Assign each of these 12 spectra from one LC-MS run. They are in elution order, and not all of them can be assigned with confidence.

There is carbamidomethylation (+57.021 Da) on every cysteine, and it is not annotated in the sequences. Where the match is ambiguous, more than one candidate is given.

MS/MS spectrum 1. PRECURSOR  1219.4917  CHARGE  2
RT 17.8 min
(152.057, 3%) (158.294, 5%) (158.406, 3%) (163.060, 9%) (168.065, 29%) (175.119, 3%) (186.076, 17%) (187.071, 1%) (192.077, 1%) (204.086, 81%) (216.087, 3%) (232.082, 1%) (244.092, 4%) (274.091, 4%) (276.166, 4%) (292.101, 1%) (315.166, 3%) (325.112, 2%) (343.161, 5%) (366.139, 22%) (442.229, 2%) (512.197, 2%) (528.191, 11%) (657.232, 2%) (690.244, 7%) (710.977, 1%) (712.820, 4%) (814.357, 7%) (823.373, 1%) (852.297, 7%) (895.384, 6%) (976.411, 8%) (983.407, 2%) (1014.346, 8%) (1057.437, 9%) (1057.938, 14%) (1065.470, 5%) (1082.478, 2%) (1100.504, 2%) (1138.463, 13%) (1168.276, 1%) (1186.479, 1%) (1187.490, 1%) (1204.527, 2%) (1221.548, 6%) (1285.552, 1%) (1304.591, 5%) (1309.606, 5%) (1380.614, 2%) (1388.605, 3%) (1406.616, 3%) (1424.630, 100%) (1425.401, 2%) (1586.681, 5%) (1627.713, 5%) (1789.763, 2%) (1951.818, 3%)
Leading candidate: DAGVVCTNETR plus an N-glycan near 1216 Da; its composition is open - 90%
What each peak is: HexNAc-2H2O oxonium at 168.065 | y1 at 175.119 | HexNAc-H2O oxonium at 186.076 | b2 at 187.071 | HexNAc oxonium at 204.086 | b3 at 244.092 | y2 at 276.166 | a4 at 315.166 | b4 at 343.161 | HexHexNAc oxonium at 366.139 | b5 at 442.229 | Hex2HexNAc oxonium at 528.191 | Y1++ at 712.820 | Y2++ at 814.357 | Y3++ at 895.384 | Y4++ at 976.411 | Y5++ at 1057.437 | Y5++ 13C at 1057.938 | Y0 at 1221.548 | Y1 at 1424.630 | Y2 at 1627.713 | Y3 at 1789.763 | Y4 at 1951.818

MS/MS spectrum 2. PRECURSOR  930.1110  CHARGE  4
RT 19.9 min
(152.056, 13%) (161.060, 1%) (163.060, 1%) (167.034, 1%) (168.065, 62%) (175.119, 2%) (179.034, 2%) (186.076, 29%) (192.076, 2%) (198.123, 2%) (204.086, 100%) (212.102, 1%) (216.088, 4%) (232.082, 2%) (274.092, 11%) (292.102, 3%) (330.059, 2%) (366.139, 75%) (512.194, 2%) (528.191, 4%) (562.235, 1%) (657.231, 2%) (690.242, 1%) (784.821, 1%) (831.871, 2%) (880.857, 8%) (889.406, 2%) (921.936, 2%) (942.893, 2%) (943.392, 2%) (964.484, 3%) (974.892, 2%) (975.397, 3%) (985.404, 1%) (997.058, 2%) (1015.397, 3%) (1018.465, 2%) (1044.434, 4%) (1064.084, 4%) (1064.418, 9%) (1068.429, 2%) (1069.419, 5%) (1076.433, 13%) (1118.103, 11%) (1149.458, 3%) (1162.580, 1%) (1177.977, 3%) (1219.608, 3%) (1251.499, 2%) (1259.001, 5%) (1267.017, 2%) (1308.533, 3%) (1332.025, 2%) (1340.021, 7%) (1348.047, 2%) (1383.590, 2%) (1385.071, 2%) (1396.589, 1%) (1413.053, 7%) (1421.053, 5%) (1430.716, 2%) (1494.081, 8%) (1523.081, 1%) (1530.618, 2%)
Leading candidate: no confident match

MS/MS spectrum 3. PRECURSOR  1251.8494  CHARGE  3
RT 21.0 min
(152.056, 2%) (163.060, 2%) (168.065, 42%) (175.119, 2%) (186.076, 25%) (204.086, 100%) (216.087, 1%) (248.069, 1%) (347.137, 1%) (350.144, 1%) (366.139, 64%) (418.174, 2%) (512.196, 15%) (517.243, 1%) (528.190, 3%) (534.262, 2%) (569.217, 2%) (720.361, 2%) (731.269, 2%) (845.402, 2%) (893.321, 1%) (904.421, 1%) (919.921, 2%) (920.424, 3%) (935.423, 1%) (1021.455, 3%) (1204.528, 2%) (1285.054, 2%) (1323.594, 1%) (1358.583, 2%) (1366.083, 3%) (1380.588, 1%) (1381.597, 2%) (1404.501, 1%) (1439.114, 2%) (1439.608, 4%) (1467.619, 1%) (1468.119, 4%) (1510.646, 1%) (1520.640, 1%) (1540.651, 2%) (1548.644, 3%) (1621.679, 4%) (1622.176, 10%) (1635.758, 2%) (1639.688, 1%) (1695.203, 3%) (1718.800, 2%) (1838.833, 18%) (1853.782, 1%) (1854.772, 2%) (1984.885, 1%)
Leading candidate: SCVAVTSAQPQNMSR plus an N-glycan near 2118 Da; its composition is open - 90%
What each peak is: HexNAc-2H2O oxonium at 168.065 | y1 at 175.119 | HexNAc-H2O oxonium at 186.076 | HexNAc oxonium at 204.086 | b2 at 248.069 | b3 at 347.137 | HexHexNAc oxonium at 366.139 | b4 at 418.174 | HexHexNAcFuc oxonium at 512.196 | b5 at 517.243 | Hex2HexNAc oxonium at 528.190 | b9 at 904.421 | Y1++ at 919.921 | Y1++ 13C at 920.424 | Y2++ at 1021.455 | Y0 at 1635.758 | Y1 at 1838.833 | Y1+Fuc at 1984.885

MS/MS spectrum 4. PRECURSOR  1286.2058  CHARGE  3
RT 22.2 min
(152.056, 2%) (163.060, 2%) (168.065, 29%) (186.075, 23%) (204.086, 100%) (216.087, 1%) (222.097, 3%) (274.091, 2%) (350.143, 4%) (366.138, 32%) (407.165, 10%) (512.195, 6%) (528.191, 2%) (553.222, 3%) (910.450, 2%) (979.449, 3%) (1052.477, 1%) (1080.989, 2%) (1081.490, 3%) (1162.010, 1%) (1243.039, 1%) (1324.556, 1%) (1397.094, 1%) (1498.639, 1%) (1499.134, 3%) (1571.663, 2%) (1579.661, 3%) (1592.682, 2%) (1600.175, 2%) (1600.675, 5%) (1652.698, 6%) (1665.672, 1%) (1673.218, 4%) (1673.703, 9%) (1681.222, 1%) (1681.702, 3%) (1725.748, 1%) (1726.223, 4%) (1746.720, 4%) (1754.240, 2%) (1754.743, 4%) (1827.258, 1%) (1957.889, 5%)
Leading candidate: no peptide assigned

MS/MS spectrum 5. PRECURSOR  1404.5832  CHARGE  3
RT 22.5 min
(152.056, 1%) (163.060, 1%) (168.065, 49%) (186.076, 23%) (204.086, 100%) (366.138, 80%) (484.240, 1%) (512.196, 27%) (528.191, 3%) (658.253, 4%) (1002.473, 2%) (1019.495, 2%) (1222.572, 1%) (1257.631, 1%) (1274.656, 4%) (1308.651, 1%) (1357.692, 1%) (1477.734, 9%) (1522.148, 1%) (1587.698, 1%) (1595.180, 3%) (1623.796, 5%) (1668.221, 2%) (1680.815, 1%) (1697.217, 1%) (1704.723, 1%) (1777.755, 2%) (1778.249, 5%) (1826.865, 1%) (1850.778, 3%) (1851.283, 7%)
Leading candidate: unassigned

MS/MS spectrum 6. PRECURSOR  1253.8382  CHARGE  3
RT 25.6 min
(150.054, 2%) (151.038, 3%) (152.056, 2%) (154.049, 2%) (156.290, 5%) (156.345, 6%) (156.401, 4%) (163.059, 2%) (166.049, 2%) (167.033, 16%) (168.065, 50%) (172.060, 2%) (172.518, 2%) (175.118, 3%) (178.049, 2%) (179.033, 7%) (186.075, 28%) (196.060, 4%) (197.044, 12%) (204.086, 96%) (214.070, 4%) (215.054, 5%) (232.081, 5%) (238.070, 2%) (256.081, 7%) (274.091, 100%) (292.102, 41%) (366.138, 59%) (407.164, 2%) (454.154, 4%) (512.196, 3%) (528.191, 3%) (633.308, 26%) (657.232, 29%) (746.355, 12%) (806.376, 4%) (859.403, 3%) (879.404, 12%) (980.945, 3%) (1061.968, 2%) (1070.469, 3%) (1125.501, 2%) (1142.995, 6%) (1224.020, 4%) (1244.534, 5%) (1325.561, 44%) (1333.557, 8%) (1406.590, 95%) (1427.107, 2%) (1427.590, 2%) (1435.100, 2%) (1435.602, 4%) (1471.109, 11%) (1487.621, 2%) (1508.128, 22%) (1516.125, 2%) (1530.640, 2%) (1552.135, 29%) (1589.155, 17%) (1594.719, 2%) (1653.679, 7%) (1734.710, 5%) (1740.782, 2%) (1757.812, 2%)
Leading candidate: unassigned

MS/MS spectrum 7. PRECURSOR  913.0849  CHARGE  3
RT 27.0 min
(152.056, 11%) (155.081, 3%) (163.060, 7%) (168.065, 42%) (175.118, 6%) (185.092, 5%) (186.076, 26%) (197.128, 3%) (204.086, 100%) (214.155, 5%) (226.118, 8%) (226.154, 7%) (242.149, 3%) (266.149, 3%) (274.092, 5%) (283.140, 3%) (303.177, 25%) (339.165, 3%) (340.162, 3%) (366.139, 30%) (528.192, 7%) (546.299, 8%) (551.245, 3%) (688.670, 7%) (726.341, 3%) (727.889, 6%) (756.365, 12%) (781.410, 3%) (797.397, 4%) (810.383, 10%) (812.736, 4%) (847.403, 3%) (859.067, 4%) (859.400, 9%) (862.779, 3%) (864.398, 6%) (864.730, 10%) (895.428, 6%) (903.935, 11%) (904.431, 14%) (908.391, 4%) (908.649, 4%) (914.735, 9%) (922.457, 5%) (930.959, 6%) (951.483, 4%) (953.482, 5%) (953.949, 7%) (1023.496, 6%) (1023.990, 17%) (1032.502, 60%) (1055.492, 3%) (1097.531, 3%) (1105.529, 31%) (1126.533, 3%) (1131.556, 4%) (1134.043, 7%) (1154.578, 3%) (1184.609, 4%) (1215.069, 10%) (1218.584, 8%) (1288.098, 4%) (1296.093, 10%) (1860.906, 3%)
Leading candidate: QIN(+876.32)SSISGNLWDKDQR - 90%
What each peak is: HexNAc-2H2O oxonium at 168.065 | y1 at 175.118 | HexNAc-H2O oxonium at 186.076 | HexNAc oxonium at 204.086 | a2 at 214.155 | b2 at 242.149 | y2 at 303.177 | b3-NH3 at 339.165 | HexHexNAc oxonium at 366.139 | Hex2HexNAc oxonium at 528.192 | y4 at 546.299 | Y1+++ at 688.670 | Y2+++ at 756.365 | y14++ at 810.383 | y6 at 847.403 | Y4+++ at 864.398 | Y4+++ 13C at 864.730 | Y0++ at 930.959 | Y1++ at 1032.502 | Y1+Fuc++ at 1105.529 | y9 at 1131.556 | Y2++ at 1134.043 | Y3++ at 1215.069 | y10 at 1218.584 | Y4++ at 1296.093 | Y0 at 1860.906

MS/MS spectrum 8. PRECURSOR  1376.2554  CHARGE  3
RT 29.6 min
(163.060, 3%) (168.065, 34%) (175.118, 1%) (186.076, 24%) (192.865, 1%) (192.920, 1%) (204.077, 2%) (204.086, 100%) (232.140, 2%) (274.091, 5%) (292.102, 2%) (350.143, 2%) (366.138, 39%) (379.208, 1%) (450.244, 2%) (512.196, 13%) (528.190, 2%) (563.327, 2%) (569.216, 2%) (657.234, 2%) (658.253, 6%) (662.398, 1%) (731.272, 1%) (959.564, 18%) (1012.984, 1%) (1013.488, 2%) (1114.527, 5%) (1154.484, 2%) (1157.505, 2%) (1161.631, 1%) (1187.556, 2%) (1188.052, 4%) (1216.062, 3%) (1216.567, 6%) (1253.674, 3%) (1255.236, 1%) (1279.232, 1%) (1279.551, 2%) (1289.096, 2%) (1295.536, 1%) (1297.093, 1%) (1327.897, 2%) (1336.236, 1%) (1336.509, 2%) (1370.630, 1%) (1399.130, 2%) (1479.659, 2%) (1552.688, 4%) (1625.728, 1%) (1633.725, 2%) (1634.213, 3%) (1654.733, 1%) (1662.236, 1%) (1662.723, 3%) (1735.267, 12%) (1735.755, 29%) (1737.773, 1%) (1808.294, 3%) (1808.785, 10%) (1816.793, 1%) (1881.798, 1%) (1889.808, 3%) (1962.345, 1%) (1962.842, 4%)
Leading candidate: SSCGKEN(+2100.76)TSDPSLVIAFGR with an M+1 precursor - 90%
What each peak is: HexNAc-2H2O oxonium at 168.065 | y1 at 175.118 | HexNAc-H2O oxonium at 186.076 | HexNAc oxonium at 204.086 | y2 at 232.140 | NeuAc-H2O oxonium at 274.091 | NeuAc oxonium at 292.102 | HexHexNAc oxonium at 366.138 | y3 at 379.208 | y4 at 450.244 | HexHexNAcFuc oxonium at 512.196 | Hex2HexNAc oxonium at 528.190 | y5 at 563.327 | HexHexNAcNeuAc oxonium at 657.234 | y6 at 662.398 | y9 at 959.564 | Y0++ at 1012.984 | Y0++ 13C at 1013.488 | Y1++ at 1114.527 | y11 at 1161.631 | Y1+Fuc++ at 1187.556 | Y1+Fuc++ 13C at 1188.052 | Y2++ at 1216.062 | Y2++ 13C at 1216.567 | Y2+Fuc++ at 1289.096 | Y3++ at 1297.093

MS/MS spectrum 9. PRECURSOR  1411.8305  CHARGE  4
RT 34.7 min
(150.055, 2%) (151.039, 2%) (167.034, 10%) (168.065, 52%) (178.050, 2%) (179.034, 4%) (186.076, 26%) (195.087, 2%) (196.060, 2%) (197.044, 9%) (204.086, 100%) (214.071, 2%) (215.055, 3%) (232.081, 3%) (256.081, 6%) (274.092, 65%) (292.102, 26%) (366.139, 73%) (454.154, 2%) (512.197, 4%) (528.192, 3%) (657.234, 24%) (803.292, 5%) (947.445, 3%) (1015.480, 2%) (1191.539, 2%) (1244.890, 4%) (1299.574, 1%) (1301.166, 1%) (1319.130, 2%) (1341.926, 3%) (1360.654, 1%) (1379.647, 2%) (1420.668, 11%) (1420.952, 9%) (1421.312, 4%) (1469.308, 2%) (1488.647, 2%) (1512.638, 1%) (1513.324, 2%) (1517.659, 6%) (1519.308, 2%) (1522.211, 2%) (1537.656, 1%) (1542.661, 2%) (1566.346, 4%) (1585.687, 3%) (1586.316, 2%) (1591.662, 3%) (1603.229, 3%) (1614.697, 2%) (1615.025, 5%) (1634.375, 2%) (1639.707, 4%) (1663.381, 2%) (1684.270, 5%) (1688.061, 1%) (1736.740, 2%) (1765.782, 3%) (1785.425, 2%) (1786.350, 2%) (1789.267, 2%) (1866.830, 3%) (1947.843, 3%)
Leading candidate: none found

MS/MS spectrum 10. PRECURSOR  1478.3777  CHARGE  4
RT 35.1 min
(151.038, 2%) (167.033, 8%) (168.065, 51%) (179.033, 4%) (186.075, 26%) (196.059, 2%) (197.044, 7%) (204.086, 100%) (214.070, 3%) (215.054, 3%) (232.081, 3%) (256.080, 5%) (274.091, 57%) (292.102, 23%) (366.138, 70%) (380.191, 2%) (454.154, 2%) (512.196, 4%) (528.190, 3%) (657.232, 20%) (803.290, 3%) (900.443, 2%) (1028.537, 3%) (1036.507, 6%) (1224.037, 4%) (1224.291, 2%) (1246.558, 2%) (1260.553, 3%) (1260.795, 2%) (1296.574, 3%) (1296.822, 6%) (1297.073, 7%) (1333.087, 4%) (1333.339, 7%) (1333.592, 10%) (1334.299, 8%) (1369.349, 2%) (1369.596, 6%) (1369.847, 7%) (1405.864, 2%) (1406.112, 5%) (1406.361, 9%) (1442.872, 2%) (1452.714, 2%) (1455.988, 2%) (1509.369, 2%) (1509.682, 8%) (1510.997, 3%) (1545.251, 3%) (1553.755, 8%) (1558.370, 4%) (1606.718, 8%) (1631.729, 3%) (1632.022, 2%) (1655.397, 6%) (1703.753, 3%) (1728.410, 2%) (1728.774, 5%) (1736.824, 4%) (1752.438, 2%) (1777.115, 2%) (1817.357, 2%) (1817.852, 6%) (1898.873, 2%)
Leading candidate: none found

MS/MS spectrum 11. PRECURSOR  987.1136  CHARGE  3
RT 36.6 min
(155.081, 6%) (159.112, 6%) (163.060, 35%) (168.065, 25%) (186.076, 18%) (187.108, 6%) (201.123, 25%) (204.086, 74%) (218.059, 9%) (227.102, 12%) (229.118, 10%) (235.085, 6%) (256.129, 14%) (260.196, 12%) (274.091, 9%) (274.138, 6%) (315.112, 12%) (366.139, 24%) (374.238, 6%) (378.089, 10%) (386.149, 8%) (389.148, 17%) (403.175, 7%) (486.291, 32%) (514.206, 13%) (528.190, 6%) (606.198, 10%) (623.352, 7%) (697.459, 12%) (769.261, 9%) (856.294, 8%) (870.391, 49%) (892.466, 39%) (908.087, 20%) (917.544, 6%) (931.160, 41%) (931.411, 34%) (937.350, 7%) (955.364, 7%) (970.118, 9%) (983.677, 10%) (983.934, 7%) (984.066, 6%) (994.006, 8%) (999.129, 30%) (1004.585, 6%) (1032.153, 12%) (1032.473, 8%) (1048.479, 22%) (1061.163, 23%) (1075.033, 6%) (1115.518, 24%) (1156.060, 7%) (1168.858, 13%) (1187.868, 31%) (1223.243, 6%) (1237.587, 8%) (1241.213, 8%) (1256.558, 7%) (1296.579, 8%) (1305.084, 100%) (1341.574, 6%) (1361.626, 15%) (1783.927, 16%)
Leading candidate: IYNWSGYPLLVQK, glycosylated (about 1378 Da of glycan, composition uncertain) - 90%
What each peak is: HexNAc-2H2O oxonium at 168.065 | HexNAc-H2O oxonium at 186.076 | HexNAc oxonium at 204.086 | HexHexNAc oxonium at 366.139 | y3 at 374.238 | Hex2HexNAc oxonium at 528.190 | y6 at 697.459 | Y1++ at 892.466 | y8 at 917.544 | Y2++ at 994.006 | y9 at 1004.585 | Y3++ at 1075.033 | Y4++ at 1156.060 | Y1 at 1783.927

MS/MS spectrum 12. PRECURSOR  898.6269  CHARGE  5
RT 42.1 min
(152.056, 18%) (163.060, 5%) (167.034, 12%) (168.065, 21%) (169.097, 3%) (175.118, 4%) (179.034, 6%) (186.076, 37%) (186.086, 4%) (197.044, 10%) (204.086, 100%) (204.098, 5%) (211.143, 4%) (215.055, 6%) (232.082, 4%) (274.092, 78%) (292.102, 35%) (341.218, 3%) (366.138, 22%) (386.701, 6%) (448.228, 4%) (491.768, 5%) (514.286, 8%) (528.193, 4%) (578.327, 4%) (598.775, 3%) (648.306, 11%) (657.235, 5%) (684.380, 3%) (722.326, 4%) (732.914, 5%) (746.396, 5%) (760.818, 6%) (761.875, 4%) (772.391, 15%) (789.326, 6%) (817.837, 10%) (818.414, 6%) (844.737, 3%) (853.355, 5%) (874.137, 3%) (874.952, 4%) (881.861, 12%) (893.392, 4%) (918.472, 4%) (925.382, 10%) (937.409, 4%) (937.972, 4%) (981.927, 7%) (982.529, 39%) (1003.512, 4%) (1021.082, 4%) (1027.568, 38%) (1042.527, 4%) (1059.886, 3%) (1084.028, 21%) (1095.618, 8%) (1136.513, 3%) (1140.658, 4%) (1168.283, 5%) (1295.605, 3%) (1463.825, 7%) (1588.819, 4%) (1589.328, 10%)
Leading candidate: unassigned

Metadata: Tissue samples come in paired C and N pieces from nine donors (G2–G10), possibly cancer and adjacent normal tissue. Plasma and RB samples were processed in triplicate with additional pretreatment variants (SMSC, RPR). Proteins digested either in solution (ISD) or by protein aggregation capture (PAC); optional plasma pretreatments coded SMSC and RPR; LC-MS/MS proteomics. Proteins were cut into peptides with trypsin. Fragmentation: HCD.